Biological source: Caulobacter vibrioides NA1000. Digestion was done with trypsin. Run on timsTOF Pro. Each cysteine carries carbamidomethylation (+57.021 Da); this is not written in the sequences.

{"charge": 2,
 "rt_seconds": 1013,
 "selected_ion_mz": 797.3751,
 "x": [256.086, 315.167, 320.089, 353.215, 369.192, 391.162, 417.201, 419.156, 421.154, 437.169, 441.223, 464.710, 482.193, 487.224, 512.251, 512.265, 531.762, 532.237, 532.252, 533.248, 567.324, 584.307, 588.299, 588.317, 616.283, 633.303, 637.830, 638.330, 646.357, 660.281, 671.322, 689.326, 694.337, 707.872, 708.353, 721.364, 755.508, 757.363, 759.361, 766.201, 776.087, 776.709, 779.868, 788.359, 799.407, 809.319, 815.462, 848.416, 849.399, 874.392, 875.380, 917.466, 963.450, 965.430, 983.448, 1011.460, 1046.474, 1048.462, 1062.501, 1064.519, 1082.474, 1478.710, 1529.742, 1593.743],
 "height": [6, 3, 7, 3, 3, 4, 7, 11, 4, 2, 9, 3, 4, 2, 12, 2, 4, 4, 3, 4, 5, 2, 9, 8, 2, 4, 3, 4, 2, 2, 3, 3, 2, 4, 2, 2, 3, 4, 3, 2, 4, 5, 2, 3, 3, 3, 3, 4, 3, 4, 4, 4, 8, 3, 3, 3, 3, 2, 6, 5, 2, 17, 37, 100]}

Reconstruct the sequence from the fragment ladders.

Precursor m/z = 797.3751, charge = 2+, neutral mass = 1592.736 Da.

With water plus a proton (19.018) as the starting point, the y ladder from the C-terminus reads:
y? 441.223: +422.205 = a gap (residues unknown)
y? 512.251: +71.028 = A
y? 848.416: +336.165 = a gap (residues unknown)
y? 963.450: +115.034 = D
y? 1062.501: +99.051 = V
y? 1478.710: +416.209 = a gap (residues unknown)
How far from the last y ion to MH+? 115.03 = D

b ions in order from the N-terminus, measured from a proton (1.007):
b? 320.089: +319.082 = a gap (residues unknown)
b? 419.156: +99.067 = V
b? 532.237: +113.081 = L/I
b? 874.392: +342.155 = a gap (residues unknown)
b? 1011.460: +137.068 = H

b 320.089 plus y 1478.710 differs from the neutral mass plus two protons by 204.05 = possibly G + M(+15.99)
b 874.392 plus y 848.416 differs from the neutral mass plus two protons by 128.06 = Q
b 1011.460 plus y 512.251 differs from the neutral mass plus two protons by 71.04 = A

These singly charged ions give only part of the sequence: D[204.05 Da]VLVDQHAA[422.205 Da]. Mass does not tell L from I, so L stands for either.

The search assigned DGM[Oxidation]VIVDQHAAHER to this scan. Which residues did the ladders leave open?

204.05: GM[Oxidation], 204.057 by calculation
422.205: HER, 422.203 by calculation
Its calculated mass is 1592.737 Da, and the precursor gives 1592.736.

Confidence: very strong
Peak annotations: [(1593.743, "precursor"), (1478.710, "y13"), (512.251, "y4"), (419.156, "b4"), (441.223, "y3"), (588.299, "y10++"), (963.450, "y8"), (320.089, "b3"), (1062.501, "y9"), (531.762, "y9++"), (874.392, "b8"), (391.162, "a4"), (638.330, "y11++ isotope"), (532.237, "b5"), (848.416, "y7"), (637.830, "y11++"), (788.359, "precursor-H2O++"), (1011.460, "b9"), (1082.474, "b10")]